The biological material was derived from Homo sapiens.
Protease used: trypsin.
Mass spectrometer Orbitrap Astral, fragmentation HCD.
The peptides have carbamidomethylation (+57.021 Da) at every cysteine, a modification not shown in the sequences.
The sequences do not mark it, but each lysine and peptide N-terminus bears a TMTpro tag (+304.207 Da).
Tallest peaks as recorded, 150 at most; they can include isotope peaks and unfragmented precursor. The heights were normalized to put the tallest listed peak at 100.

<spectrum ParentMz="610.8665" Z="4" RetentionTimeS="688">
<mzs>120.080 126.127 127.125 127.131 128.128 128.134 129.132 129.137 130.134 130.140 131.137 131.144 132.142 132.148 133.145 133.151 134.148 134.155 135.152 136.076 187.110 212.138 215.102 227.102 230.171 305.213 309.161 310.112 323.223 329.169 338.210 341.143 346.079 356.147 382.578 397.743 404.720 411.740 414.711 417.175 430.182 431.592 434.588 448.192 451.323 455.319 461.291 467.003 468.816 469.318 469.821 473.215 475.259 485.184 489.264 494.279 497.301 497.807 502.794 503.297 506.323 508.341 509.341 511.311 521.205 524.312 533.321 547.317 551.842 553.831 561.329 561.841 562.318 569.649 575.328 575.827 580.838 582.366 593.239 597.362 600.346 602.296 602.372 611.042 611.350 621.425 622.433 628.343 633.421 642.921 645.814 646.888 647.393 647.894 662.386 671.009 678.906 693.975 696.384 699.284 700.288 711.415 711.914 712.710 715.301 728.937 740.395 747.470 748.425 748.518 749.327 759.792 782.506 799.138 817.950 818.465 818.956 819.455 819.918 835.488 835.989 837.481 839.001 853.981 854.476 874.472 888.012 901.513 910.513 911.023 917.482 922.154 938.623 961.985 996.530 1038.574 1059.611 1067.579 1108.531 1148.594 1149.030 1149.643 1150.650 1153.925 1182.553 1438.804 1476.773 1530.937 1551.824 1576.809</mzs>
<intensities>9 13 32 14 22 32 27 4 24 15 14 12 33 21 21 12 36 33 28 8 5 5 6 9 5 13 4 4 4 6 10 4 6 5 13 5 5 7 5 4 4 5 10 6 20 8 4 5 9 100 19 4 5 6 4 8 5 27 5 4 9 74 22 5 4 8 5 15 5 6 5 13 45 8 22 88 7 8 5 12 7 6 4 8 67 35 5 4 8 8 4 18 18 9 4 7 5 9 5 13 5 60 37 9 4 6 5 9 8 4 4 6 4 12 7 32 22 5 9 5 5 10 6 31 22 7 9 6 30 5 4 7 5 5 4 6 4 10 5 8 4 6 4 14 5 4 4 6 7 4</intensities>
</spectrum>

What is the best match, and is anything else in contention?
#1 SLKPEEEVDALLGK, 0.99

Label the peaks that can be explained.
126.13 [reporter], 127.13 [reporter], 127.13 [reporter], 128.13 [reporter], 128.13 [reporter], 129.13 [reporter], 129.14 [reporter], 130.13 [reporter], 130.14 [reporter], 131.14 [reporter], 131.14 [reporter], 132.14 [reporter], 132.15 [reporter], 133.15 [reporter], 133.15 [reporter], 134.15 [reporter], 134.16 [reporter], 135.15 [reporter], 305.21 [whole tag], 356.15 [internal PEE], 451.32 [y1], 469.32 [b3++], 469.82 [b3++ isotope], 485.18 [internal PEEE], 508.34 [y2], 509.34 [y2 isotope], 582.37 [b5++], 621.43 [y3], 622.43 [y3 isotope], 646.89 [b6++], 647.39 [b6++ isotope], 647.89 [b6++ 2nd isotope], 699.28 [internal PEEEVD], 700.29 [internal PEEEVD isotope], 711.42 [b7++], 711.91 [b7++ isotope], 818.47 [b9++], 853.98 [b10++], 854.48 [b10++ isotope], 901.51 [b11-H2O++], 910.51 [b11++]

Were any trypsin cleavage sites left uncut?
The peptide contains none.

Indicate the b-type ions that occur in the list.
b3, b5, b6, b7, b9, b10 and b11.